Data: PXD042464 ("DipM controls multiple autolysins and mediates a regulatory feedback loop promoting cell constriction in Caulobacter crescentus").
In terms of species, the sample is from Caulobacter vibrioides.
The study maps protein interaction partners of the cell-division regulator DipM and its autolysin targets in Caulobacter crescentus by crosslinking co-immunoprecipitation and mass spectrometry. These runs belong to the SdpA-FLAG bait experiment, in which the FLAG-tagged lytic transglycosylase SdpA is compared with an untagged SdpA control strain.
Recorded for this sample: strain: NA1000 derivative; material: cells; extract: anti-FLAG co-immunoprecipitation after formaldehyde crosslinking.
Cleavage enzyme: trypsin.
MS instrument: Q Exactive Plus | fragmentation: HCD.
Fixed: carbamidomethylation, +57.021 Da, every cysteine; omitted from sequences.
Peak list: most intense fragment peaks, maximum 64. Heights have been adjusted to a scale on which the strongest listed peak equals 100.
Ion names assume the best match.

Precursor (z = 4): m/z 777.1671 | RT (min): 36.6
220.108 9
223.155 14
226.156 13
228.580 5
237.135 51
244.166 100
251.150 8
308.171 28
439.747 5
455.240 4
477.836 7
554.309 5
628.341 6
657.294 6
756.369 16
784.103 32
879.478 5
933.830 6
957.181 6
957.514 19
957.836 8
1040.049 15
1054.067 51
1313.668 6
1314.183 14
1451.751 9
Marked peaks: y2 at 244.166, y21 3+ at 784.103, y26 3+ at 957.181, b2 at 237.135, b3 at 308.171, b4 at 455.240, b5 at 554.309, b7 at 756.369, y2-H2O at 226.156
Candidates, best first:
* VHAFVSDPPRGAETLKRPNGDLLIYDPK, 60%
Observed mass: 3104.639 Da